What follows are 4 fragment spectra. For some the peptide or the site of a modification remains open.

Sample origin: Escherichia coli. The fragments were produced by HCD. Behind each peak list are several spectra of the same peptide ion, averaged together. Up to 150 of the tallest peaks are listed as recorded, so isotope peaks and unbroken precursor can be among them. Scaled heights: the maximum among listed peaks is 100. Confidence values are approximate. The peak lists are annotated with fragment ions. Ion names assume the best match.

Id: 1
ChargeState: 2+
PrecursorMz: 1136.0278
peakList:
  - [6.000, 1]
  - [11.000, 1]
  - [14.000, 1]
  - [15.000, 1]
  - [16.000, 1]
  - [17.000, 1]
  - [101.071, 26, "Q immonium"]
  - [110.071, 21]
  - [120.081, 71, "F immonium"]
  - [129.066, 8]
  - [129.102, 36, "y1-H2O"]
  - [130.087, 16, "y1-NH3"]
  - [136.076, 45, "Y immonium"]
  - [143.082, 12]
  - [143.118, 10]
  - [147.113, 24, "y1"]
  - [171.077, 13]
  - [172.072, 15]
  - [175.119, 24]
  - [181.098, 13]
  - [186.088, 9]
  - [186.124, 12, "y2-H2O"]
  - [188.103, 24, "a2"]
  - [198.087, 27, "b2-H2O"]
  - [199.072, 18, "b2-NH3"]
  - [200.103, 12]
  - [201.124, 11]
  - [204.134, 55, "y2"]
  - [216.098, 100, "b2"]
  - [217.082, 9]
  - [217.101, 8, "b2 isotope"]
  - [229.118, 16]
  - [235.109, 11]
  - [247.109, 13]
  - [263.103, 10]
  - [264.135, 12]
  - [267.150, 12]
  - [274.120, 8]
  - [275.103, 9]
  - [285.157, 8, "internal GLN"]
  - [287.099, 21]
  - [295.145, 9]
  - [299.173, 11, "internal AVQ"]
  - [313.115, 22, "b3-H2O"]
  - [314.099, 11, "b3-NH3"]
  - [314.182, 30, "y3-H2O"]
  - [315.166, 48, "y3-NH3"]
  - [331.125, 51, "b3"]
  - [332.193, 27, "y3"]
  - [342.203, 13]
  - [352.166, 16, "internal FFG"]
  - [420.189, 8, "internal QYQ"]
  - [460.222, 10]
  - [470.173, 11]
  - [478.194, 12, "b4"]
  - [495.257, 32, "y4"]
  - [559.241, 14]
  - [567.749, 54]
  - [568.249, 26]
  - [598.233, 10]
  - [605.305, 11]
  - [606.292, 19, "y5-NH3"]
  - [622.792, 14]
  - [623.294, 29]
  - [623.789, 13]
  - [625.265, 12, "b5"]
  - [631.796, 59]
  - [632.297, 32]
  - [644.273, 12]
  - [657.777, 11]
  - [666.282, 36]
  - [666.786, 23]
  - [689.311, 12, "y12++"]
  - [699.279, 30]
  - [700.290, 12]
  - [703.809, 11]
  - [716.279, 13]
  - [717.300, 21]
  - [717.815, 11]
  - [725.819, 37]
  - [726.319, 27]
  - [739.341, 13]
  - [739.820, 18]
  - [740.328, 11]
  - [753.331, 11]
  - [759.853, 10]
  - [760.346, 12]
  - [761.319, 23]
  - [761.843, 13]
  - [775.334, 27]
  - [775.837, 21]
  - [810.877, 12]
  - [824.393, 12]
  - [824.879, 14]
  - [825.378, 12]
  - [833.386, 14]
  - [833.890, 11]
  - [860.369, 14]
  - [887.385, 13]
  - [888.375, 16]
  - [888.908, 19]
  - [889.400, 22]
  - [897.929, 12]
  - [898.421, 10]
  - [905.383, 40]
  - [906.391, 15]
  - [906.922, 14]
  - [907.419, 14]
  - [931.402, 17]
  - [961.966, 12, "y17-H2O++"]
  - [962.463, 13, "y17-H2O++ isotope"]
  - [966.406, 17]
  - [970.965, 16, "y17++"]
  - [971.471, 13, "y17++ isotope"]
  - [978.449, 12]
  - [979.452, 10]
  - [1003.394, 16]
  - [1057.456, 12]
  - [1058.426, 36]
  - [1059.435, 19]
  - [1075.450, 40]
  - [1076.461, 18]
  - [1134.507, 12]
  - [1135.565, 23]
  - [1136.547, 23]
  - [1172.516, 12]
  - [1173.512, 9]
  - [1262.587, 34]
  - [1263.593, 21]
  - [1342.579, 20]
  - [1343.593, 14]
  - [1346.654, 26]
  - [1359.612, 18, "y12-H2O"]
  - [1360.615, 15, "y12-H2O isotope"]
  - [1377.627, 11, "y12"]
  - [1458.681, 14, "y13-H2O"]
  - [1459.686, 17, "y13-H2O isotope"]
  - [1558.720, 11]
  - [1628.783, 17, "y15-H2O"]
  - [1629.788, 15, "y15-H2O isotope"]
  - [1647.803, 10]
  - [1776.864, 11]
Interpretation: NTDFFGLVDGLNFAVQYQGK with a potassium ion in place of a proton (+37.956 Da); the site is not settled (0.99)

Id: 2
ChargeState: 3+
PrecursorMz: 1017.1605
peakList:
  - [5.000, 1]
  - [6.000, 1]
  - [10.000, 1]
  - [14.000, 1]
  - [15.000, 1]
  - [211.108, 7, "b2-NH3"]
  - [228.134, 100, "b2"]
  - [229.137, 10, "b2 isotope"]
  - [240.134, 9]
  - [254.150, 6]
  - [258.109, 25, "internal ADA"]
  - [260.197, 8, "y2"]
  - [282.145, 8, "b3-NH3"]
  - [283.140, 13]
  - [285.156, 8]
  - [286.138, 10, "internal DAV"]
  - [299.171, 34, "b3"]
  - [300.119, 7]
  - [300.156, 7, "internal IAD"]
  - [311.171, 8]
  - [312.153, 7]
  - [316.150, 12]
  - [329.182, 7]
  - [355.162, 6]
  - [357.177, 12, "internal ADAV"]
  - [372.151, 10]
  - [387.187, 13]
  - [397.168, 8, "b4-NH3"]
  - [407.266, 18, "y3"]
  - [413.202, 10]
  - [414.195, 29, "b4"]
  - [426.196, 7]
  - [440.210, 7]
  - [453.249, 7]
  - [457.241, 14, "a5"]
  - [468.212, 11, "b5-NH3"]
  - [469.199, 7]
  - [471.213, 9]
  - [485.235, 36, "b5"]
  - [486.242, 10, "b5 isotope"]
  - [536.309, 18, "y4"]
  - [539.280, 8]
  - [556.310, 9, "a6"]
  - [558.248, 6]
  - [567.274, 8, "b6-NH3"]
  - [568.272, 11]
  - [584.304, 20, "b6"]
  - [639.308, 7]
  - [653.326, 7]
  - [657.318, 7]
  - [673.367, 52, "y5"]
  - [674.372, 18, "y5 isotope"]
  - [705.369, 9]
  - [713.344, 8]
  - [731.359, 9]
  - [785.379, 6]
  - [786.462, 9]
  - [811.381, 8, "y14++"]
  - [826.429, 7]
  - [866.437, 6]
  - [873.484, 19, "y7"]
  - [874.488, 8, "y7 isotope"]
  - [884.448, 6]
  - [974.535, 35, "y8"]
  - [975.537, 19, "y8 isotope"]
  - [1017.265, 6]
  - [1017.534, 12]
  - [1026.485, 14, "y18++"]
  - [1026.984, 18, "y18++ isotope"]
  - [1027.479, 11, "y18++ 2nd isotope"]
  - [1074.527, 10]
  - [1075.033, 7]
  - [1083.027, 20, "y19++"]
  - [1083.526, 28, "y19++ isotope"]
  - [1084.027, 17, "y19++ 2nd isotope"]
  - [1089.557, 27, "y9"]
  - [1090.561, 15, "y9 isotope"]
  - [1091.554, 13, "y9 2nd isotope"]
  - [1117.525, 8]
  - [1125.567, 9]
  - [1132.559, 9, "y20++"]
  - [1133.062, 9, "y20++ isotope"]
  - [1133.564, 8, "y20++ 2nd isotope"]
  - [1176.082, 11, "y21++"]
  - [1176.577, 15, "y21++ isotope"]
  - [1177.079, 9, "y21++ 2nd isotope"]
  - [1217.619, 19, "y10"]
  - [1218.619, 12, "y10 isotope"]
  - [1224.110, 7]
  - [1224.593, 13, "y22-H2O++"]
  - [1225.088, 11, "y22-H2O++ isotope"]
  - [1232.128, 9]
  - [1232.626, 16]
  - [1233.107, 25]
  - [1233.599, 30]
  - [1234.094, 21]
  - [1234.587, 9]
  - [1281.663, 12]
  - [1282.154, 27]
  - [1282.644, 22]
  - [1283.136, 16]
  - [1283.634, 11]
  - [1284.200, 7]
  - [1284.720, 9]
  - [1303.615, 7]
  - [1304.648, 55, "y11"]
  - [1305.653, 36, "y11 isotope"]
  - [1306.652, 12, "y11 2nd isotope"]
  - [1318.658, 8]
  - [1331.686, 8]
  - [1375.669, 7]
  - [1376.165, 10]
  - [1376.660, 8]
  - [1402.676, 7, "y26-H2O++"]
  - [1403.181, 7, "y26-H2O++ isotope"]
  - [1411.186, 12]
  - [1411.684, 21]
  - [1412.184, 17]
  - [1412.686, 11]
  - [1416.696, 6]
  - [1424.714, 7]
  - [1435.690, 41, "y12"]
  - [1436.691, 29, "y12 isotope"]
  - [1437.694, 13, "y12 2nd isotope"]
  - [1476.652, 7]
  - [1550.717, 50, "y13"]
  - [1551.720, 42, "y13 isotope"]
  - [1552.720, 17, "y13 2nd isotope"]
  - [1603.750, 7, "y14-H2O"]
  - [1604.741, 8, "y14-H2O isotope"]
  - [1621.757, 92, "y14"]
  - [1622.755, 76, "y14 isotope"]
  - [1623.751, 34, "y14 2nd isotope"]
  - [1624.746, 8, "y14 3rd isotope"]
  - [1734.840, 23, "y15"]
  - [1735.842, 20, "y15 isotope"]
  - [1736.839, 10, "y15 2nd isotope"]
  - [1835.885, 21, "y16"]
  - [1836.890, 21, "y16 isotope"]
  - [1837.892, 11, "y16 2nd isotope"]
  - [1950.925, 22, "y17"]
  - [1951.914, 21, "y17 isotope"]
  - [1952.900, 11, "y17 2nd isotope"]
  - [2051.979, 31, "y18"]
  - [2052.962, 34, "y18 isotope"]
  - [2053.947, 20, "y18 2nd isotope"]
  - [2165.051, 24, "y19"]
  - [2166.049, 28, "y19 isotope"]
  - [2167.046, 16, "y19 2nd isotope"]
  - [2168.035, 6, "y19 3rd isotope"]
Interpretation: NIADAVN[Deamidated]SVLTDTIADMSQDTSIHEFIK (0.99)
Mods: deamidation on N7
Share of listed intensity explained: 72%

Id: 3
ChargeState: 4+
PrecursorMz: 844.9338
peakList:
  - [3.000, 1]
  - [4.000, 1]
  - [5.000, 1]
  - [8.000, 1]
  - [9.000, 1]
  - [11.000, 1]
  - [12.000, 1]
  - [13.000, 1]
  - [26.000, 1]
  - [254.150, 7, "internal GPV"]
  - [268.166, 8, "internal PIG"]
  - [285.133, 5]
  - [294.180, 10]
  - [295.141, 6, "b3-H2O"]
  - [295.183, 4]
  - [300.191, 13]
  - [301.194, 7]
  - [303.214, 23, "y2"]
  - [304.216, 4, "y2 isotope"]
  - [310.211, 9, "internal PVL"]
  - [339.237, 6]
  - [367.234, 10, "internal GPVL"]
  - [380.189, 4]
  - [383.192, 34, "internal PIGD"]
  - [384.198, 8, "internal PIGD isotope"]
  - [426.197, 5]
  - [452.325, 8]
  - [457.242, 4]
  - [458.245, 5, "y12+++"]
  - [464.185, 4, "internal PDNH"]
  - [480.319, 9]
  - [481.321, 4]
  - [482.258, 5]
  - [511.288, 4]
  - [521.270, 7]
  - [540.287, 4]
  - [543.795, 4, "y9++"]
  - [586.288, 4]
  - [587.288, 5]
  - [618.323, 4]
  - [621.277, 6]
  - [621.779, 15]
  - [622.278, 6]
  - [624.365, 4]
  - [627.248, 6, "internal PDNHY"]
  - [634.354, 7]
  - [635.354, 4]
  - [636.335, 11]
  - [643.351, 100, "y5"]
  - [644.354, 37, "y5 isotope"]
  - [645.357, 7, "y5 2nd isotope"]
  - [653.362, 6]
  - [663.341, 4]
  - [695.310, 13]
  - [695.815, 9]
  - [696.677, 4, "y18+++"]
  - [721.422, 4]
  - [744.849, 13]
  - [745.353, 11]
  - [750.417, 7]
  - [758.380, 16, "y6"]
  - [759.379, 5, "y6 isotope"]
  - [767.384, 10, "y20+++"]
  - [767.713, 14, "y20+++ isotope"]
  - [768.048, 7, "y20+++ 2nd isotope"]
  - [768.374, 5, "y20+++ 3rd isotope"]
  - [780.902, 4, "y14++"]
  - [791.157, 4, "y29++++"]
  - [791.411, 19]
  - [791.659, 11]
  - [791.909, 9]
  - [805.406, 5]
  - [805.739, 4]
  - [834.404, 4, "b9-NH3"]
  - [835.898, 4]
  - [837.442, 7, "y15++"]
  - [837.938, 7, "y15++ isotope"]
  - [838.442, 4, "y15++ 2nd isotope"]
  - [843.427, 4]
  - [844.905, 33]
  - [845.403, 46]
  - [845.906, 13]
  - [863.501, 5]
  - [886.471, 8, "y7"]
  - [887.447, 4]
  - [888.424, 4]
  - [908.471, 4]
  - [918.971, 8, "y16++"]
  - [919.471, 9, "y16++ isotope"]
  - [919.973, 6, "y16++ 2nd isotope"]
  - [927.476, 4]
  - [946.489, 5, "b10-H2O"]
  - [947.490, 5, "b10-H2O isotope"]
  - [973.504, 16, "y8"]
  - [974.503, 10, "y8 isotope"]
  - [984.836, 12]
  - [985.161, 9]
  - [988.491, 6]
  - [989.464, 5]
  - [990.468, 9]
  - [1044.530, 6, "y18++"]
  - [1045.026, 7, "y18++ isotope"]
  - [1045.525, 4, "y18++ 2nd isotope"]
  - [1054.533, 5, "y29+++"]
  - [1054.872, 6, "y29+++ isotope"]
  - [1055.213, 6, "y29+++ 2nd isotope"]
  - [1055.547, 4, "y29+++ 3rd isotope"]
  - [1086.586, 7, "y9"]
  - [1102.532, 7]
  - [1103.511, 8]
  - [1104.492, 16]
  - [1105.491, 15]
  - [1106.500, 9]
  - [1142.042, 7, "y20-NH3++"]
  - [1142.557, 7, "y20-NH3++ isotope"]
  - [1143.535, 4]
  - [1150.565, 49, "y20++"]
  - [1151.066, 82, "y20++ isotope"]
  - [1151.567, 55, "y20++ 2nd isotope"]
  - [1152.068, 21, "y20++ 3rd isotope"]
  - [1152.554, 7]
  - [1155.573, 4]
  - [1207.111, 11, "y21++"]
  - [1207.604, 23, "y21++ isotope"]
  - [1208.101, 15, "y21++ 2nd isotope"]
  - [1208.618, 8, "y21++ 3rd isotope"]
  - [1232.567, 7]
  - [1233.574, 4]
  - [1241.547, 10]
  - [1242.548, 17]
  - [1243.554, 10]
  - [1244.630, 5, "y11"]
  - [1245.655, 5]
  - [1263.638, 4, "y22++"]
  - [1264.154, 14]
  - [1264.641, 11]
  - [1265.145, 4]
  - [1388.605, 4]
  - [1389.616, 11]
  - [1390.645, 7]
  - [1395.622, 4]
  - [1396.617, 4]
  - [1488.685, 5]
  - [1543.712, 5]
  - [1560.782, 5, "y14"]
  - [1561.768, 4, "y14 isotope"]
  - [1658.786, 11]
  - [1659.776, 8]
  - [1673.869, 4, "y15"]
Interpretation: NTPIGDGPVLLPDNHYLSTQSALSKDPNEKR (0.99)
Mods: none
Share of listed intensity explained: 54%

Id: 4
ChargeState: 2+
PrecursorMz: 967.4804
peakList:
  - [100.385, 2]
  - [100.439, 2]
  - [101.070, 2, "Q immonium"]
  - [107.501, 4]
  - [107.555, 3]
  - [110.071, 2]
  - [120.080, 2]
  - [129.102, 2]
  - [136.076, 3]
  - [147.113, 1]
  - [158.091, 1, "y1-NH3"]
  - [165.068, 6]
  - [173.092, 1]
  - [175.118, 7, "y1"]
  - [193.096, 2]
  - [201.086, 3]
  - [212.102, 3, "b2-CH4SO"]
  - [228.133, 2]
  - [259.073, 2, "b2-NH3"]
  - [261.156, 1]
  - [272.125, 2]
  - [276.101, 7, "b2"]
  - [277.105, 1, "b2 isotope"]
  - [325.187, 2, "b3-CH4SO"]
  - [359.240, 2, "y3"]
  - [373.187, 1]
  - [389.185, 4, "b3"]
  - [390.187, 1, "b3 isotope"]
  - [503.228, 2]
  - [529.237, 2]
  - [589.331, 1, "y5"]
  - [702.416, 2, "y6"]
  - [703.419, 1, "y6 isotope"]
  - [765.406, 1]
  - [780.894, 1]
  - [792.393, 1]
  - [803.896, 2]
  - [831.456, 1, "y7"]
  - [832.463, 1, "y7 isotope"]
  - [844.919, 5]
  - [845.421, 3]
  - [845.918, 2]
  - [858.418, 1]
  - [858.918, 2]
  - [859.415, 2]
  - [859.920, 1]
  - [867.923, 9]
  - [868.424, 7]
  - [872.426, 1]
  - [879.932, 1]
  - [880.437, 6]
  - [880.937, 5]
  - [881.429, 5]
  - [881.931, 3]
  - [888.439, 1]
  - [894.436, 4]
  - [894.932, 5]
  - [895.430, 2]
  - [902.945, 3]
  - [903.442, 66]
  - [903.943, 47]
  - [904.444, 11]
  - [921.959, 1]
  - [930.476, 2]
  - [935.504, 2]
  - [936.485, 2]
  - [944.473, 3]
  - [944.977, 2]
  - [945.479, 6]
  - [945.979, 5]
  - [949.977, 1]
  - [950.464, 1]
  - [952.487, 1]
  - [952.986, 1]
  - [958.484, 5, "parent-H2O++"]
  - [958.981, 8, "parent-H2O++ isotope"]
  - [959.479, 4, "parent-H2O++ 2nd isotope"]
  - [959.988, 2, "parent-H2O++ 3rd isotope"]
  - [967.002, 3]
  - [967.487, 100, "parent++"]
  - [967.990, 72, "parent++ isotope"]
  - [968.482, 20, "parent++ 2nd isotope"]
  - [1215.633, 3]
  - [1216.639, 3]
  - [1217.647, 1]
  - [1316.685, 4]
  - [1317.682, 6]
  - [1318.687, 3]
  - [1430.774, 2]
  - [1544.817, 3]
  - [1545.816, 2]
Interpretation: M[Oxidation]QLN[Deamidated]ITGN[Deamidated]NVEITEALR (0.50); or M[Oxidation]QLN[Deamidated]ITGNN[Deamidated]VEITEALR (0.50)
The doubt is over which residue is modified.